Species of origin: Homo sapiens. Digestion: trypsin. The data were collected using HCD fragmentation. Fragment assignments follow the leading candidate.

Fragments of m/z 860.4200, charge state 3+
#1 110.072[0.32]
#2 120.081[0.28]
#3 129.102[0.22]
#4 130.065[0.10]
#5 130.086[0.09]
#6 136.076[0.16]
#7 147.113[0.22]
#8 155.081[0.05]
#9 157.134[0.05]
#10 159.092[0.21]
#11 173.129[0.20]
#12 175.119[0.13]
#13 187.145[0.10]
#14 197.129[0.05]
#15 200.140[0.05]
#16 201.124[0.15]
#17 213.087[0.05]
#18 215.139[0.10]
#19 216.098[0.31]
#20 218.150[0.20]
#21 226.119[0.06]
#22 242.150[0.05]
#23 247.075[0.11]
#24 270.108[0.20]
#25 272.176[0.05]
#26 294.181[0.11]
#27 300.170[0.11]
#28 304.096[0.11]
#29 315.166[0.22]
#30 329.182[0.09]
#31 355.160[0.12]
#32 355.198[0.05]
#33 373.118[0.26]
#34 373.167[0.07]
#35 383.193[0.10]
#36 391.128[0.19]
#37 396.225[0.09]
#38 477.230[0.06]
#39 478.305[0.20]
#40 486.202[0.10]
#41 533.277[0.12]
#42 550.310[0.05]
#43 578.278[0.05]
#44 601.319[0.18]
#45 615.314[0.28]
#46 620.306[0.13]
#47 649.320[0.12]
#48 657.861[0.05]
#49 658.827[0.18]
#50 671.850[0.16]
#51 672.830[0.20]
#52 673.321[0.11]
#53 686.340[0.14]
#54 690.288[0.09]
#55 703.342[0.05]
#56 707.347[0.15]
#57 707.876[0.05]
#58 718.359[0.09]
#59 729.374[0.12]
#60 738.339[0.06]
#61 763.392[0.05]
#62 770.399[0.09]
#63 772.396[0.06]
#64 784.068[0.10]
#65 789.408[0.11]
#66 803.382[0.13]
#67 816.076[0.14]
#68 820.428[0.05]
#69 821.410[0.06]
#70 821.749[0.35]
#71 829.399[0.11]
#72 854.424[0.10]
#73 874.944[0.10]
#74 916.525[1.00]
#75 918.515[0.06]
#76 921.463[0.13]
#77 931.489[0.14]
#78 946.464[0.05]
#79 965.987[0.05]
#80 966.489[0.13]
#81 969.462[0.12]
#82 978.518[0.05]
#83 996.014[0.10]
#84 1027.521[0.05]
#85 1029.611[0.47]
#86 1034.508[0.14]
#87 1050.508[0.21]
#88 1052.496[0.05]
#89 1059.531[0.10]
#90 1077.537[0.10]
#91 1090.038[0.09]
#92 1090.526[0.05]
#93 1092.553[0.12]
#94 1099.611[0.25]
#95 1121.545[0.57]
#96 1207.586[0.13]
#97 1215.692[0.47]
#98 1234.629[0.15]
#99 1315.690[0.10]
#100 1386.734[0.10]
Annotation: y1 +K = 147.11; y2 +A = 218.15; y4 +WE = 533.28; y5 +S = 620.31; y6 +S = 707.35; y7 +L = 820.43; y8 +T = 921.46; y9 +E = 1050.51; y10 +A = 1121.55; y11 +L = 1234.63; y12 2+ +H = 686.34; y17 2+ = 965.99; y18 2+ +H = 1034.51; y20 3+ +LQ = 770.40; y22 3+ +PG = 821.75; b2 +DP = 213.09; b3 +G = 270.11; b4 +L = 383.19; b9 = 946.46; b11 +FN = 1207.59; b12 2+ +H = 672.83; b13 2+ +L = 729.37; b15 2+ +AE = 829.40; y1-H2O = 129.10; y1-NH3 = 130.09; y2-H2O = 200.14; y2-NH3 = 201.12; y3-H2O = 329.18; y7-NH3 = 803.38; y19-NH3 2+ = 1090.04; a4 = 355.20; precursor-NH3 3+ = 854.42; PGLQ internal = 396.23; imm. H = 110.07; imm. F = 120.08; imm. W = 159.09; y17 2+ isotope = 966.49
Proposed sequence: DPGLQHGQLFNHLAETLSSWEAK isolated at M+1 0.90
Chemical formula: C115H172N32O36
Matched intensity: 40%
From protein: E3 ubiquitin-protein ligase listerin (LTN1, O94822)
Residues: 448-470
Taxon: Homo sapiens
Neutral mass: 2578.238 Da (M+1 peak)
Residues the ladder does not order: G7-L9, F10-N11, W20-E21